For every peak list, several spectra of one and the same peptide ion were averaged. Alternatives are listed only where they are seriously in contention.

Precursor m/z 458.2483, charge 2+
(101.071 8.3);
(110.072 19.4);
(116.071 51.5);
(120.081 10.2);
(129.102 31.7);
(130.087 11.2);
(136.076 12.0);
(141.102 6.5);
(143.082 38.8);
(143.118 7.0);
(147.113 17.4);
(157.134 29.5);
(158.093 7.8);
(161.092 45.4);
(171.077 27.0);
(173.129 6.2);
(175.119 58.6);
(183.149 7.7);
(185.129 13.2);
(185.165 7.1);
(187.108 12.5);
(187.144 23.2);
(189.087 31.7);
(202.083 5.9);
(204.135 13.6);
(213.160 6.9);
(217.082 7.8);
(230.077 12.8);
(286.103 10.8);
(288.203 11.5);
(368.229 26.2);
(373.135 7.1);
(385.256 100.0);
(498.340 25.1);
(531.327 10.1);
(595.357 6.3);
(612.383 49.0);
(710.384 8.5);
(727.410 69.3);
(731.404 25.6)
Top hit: STDNLPLR
Confidence: 0.99
Alternatives: none in contention
Taxon: Escherichia coli
Residues whose order the peaks leave open: S1-T2
Identified fragments:
(101.071 8.3) "n/a";
(110.072 19.4) "n/a";
(116.071 51.5) "n/a";
(120.081 10.2) "n/a";
(129.102 31.7) "n/a";
(130.087 11.2) "n/a";
(136.076 12.0) "n/a";
(141.102 6.5) "n/a";
(143.082 38.8) "n/a";
(143.118 7.0) "n/a";
(147.113 17.4) "n/a";
(157.134 29.5) "n/a";
(158.093 7.8) "y1-NH3";
(161.092 45.4) "a2";
(171.077 27.0) "b2-H2O";
(173.129 6.2) "n/a";
(175.119 58.6) "y1";
(183.149 7.7) "n/a";
(185.129 13.2) "n/a";
(185.165 7.1) "n/a";
(187.108 12.5) "n/a";
(187.144 23.2) "n/a";
(189.087 31.7) "b2";
(202.083 5.9) "int(DN-CO)";
(204.135 13.6) "n/a";
(213.160 6.9) "n/a";
(217.082 7.8) "int(TD)";
(230.077 12.8) "int(DN)";
(286.103 10.8) "b3-H2O";
(288.203 11.5) "y2";
(368.229 26.2) "y3-NH3";
(373.135 7.1) "n/a";
(385.256 100.0) "y3";
(498.340 25.1) "y4";
(531.327 10.1) "n/a";
(595.357 6.3) "y5-NH3";
(612.383 49.0) "y5";
(710.384 8.5) "y6-NH3";
(727.410 69.3) "y6";
(731.404 25.6) "n/a"

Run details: The origin of the sample is Escherichia coli. Ions fragmented via HCD.